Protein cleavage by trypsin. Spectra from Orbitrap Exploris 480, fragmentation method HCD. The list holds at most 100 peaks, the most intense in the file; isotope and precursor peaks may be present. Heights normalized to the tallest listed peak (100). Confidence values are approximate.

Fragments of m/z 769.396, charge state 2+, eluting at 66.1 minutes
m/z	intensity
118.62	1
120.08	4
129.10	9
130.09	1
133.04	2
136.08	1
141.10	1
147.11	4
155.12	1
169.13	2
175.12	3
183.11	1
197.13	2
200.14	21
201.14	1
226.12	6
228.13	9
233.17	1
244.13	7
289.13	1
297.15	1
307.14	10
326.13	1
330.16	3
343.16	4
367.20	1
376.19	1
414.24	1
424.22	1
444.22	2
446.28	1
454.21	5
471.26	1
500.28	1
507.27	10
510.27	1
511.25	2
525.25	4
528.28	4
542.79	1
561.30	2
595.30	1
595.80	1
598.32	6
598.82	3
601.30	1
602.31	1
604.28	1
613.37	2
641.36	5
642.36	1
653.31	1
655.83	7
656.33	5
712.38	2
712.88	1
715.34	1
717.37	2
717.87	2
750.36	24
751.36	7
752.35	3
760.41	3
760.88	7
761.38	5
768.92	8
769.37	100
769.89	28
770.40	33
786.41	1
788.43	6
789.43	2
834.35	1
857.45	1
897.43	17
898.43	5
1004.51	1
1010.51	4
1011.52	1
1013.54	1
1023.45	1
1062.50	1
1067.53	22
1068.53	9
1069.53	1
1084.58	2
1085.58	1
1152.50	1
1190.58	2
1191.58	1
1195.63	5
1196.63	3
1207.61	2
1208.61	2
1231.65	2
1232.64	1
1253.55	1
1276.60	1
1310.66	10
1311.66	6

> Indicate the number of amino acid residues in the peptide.
13 residues.

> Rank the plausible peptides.
NIDKGIFPQAFC[Carbamidomethyl]K
Probability correct: 0.99

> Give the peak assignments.
120.08 imm(F), 129.10 y1-H2O+, 130.09 y1-NH3+, 133.04 imm(C(cam)), 147.11 y1+, 200.14 a2+, 201.14 a2+ isotope, 226.12 PQ internal, 228.13 b2+, 244.13 DK internal, 289.13 y2-H2O+, 297.15 PQA internal, 307.14 y2+, 326.13 b3-NH3+, 343.16 b3+, 414.24 IDKG internal, 444.22 FPQA internal, 446.28 KGIF internal, 454.21 y3+, 471.26 b4+, 500.28 a5+, 510.27 b5-H2O+, 511.25 b5-NH3+, 525.25 y4+, 528.28 b5+, 542.79 b10++, 598.32 y10++, 598.82 y10++ isotope, 613.37 a6+, 641.36 b6+, 642.36 b6+ isotope, 653.31 y5+, 655.83 y11++, 656.33 y11++ isotope, 712.38 y12++, 712.88 y12++ isotope, 750.36 y6+, 751.36 y6+ isotope, 760.88 parent-NH3++, 761.38 parent-NH3++ isotope, 788.43 b7+, 789.43 b7+ isotope, 897.43 y7+, 898.43 y7+ isotope, 1010.51 y8+, 1011.52 y8+ isotope, 1013.54 b9+, 1067.53 y9+, 1068.53 y9+ isotope, 1069.53 y9+ 2nd isotope, 1084.58 b10+, 1085.58 b10+ isotope, 1195.63 y10+, 1196.63 y10+ isotope, 1231.65 b11+, 1232.64 b11+ isotope, 1310.66 y11+, 1311.66 y11+ isotope

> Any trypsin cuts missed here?
1, after K4.